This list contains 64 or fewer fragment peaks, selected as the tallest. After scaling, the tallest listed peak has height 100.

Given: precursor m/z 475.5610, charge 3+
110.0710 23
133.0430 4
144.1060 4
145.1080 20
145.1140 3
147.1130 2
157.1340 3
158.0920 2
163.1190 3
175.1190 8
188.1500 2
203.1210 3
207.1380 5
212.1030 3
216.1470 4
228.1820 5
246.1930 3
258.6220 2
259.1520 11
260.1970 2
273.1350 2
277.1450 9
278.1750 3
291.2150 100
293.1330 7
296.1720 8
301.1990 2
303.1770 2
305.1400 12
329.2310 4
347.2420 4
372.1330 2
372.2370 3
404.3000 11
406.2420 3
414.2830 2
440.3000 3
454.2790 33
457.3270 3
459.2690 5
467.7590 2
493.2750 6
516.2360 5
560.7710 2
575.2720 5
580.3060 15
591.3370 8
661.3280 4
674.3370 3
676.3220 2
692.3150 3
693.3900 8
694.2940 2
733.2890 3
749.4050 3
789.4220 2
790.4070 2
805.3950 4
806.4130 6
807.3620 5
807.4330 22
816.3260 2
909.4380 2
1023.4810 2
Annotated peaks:
m/z 110.0710: immonium H
m/z 133.0430: immonium C(cam)
m/z 145.1080: intact tag
m/z 212.1030: int PN
m/z 277.1450: a1
m/z 291.2150: y1
m/z 296.1720: y3++
m/z 305.1400: b1
m/z 372.1330: int PNC(cam)
m/z 454.2790: y2
m/z 516.2360: b3
m/z 560.7710: y8++
m/z 591.3370: y3
m/z 733.2890: b5
m/z 749.4050: y5
m/z 816.3260: b6-H2O
m/z 909.4380: y6
m/z 1023.4810: y7
Candidate: (itraq4)-C(cam)PNC(cam)GTHYK(itraq4), high
Theoretical neutral mass: 1423.6580 Da
Precursor error: +2.2 ppm
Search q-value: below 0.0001

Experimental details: Taxon: Mus musculus. The sample: material: sperm; itraq mix: Cmtm4 knockout and wild type. Protein digestion was performed with trypsin. The experiment used Q Exactive as its mass spectrometer.